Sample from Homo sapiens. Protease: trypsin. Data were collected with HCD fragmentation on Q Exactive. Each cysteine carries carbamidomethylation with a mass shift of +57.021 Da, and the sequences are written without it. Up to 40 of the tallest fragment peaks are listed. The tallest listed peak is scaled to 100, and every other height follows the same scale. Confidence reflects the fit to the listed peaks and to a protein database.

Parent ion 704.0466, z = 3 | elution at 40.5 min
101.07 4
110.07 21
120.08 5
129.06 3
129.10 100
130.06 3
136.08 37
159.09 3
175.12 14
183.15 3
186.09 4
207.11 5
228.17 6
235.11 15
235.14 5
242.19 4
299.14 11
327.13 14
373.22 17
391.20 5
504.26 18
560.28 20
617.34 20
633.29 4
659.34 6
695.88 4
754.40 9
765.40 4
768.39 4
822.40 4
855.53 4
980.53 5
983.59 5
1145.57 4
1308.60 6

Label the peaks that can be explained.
[(136.08, "immonium Y"), (110.07, "immonium H"), (617.34, "y5"), (504.26, "y4"), (373.22, "y3"), (175.12, "y1"), (754.40, "y6"), (1308.60, "y10"), (120.08, "immonium F"), (1145.57, "y9"), (768.39, "y12^2"), (242.19, "b2")]

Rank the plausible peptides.
IKSFVKVYNYNHLMPTR
Estimated confidence: near certain, 98%
Also possible: n/a

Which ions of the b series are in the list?
b2.

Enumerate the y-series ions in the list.
y1, y3, y4, y5, y6, y9, y10 and y12.